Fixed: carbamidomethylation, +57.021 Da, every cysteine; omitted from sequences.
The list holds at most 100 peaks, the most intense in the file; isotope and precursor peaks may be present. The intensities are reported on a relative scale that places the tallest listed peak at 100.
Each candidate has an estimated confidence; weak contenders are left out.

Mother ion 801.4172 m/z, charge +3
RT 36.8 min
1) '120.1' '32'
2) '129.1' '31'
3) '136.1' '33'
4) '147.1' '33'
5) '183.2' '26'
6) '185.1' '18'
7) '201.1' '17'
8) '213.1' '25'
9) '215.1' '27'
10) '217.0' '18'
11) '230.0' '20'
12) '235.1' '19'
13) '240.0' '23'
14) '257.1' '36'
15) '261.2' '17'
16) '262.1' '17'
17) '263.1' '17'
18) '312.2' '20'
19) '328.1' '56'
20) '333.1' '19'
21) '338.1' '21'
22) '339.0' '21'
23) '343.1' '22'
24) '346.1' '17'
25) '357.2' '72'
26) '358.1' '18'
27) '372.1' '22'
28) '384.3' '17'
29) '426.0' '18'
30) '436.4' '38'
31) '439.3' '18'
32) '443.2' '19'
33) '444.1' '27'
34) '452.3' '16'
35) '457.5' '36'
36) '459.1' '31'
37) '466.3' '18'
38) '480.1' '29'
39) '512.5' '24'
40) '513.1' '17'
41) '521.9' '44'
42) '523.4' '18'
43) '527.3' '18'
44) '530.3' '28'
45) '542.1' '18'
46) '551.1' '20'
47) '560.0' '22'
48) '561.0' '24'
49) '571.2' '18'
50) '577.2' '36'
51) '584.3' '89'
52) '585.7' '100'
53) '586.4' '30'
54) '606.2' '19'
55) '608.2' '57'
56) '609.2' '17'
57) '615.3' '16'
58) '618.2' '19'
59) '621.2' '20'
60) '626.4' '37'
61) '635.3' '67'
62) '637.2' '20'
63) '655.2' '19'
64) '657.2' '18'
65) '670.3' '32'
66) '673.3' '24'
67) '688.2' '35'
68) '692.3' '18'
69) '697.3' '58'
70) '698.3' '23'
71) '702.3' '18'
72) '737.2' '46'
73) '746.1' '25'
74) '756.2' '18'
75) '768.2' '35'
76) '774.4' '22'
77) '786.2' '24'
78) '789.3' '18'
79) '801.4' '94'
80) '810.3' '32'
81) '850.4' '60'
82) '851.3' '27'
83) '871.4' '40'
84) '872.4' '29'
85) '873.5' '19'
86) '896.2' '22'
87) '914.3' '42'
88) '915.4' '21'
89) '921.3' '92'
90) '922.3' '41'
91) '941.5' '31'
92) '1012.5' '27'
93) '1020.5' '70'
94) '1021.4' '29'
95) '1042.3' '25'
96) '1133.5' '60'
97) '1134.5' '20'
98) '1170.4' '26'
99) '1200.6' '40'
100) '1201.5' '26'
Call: EAHFTSLQQQVLVALEGAFADK
Confidence in the match: 99%
Modifications: none
Molecular formula: C108H168N28O34
Error: +0.8 ppm
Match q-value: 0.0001
From protein: Zinc finger CCHC domain-containing protein 8 homolog (CG4622, Q2PE14)
Organism: Drosophila melanogaster
Precursor neutral mass: 2401.230 Da
Peak identities:
m/z 147.1: y1
m/z 262.1: y2
m/z 333.1: y3
m/z 480.1: y4
m/z 551.1: y5
m/z 608.2: y6
m/z 737.2: y7
m/z 850.4: y8
m/z 921.3: y9
m/z 1020.5: y10
m/z 1133.5: y11
m/z 201.1: b2
m/z 338.1: b3
m/z 673.3: b6
m/z 786.2: b7
m/z 914.3: b8
m/z 457.5: b8(2+)
m/z 1042.3: b9
m/z 521.9: b9(2+)
m/z 1170.4: b10
m/z 585.7: b10(2+)
m/z 635.3: b11(2+)
m/z 655.2: b6-H2O
m/z 120.1: F immonium
m/z 609.2: y6 iso1
m/z 851.3: y8 iso1
m/z 915.4: b8 iso1
m/z 922.3: y9 iso1
m/z 1021.4: y10 iso1
m/z 1134.5: y11 iso1

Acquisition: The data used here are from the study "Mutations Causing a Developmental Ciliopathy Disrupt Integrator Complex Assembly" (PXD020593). Species in the dataset: Drosophila melanogaster and Homo sapiens. Nuclear extracts, anti-FLAG agarose immunoprecipitation, S-Trap digestion with trypsin; nanoLC-MS/MS on C18 PepMap column, Orbitrap Fusion, positive mode top-speed DDA with ion-trap CID MS/MS, label free. Conditions of this sample: strain: S2. The protein sample was treated with trypsin for digestion. Analysis was carried out on Orbitrap Fusion. Fragment masses are of low resolution, good to about 0.5 m/z.